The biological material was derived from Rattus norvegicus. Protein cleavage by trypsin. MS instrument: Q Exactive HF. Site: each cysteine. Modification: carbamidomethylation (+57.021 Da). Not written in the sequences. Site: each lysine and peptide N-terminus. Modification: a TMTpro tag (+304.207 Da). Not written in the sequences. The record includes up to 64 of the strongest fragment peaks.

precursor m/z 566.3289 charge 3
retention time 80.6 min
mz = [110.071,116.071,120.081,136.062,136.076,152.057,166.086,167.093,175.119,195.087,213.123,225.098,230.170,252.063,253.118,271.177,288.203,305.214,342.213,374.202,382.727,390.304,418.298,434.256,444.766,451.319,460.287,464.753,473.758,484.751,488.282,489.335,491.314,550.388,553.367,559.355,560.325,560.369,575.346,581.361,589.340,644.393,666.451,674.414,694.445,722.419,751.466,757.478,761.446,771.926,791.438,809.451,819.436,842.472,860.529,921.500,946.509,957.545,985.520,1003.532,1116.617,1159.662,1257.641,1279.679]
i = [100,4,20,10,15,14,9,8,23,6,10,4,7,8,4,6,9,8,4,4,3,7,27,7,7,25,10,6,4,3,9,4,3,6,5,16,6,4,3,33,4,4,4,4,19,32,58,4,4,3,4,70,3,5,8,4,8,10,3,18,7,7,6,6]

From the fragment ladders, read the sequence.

A precursor at m/z 566.3289 with charge 3+ means a neutral mass of 1695.965 Da.

The y ladder begins at 19.018 (water plus a proton) and is read from the C-terminus:
y1 175.119: +156.101 = R
y2 288.203: +113.084 = L/I
y4 460.287: +172.084 = possibly A + T (order not shown)
y5 559.355: +99.068 = V
y6 722.419: +163.064 = Y
y7 809.451: +87.032 = S
y8 946.509: +137.058 = H
y9 1003.532: +57.023 = G
y10 1116.617: +113.085 = L/I
y11 1279.679: +163.062 = Y
Subtracting the last y ion from MH+: 417.29 = L/I with the terminal +304.21

b series, N-terminal residue first, counted from a proton (1.007):
b1 418.298: +417.291 = L/I with the terminal +304.21
b2 581.361: +163.063 = Y
b3 694.445: +113.084 = L/I
b4 751.466: +57.021 = G

Reading, N- to C-terminus: LYLGHSYV(172.084 Da)LR (unresolved stretches are given as masses). L is written for L/I.

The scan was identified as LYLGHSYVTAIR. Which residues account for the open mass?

172.084: TA, 172.085 by calculation
The whole peptide comes to 1695.963 Da, against 1695.965 measured.

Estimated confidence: almost certain
Assigned peaks:
immonium H	110.071
immonium Y	136.076
int(GH-CO)	167.093
y1	175.119
int(GH)	195.087
int(HS)	225.098
y2-NH3	271.177
y2	288.203
intact tag	305.214
y3-NH3	342.213
a1	390.304
b1	418.298
b5 2+	444.766
y4	460.287
y8-H2O 2+	464.753
y8 2+	473.758
b6 2+	488.282
a2	553.367
y5	559.355
prec-H2O 3+	560.325
b2	581.361
a3	666.451
b3	694.445
y6	722.419
b4	751.466
y7-H2O	791.438
y7	809.451
y8	946.509
b6-H2O	957.545
y9-H2O	985.520
y9	1003.532
y10	1116.617
y11	1279.679